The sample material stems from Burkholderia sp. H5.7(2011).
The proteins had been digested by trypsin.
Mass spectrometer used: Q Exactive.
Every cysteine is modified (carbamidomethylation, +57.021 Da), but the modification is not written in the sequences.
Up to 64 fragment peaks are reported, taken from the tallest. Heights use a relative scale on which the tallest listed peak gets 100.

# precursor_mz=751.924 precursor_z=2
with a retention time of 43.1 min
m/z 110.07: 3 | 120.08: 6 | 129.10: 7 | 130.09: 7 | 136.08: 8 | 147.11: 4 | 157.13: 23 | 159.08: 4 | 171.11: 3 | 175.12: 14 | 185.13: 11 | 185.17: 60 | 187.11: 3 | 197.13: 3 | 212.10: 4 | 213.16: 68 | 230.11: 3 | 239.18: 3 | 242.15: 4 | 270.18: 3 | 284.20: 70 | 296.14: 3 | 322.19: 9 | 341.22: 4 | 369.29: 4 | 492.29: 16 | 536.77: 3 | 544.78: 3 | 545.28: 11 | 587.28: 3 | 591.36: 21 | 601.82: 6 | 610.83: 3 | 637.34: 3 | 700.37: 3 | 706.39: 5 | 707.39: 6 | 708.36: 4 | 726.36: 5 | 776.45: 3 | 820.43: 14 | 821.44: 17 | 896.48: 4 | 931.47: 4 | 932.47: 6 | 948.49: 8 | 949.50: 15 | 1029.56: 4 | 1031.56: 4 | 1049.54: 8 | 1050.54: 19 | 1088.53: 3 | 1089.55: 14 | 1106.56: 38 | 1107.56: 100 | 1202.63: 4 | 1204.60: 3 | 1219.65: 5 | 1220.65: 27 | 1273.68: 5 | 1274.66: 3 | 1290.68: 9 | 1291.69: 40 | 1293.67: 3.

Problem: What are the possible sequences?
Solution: VIAIGTQNDVGLFR (prob. 99%)

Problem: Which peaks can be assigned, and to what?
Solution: 120.08 [imm F] | 157.13 [internal IA-CO] | 159.08 [internal GT] | 171.11 [internal IG] | 175.12 [y1] | 185.13 [internal IA] | 185.17 [a2] | 212.10 [internal TQ-H2O] | 213.16 [b2] | 230.11 [internal TQ] | 242.15 [internal AIG] | 270.18 [internal VGL] | 284.20 [b3] | 322.19 [y2] | 492.29 [y4] | 544.78 [y10-H2O²⁺] | 591.36 [y5] | 706.39 [y6] | 820.43 [y7] | 931.47 [y8-NH3] | 948.49 [y8] | 1049.54 [y9] | 1106.56 [y10] | 1219.65 [y11] | 1290.68 [y12]

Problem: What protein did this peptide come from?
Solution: Fimbrial protein (WS90_12120, A0A103ZPD7, Burkholderia cepacia), residues 99 to 112 (not unique: other genes encoding it, 4).

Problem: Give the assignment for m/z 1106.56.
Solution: Peak at m/z 1106.56, assigned y10: the last 10 residues (GTQNDVGLFR), charge 1+.

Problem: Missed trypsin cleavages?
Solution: None.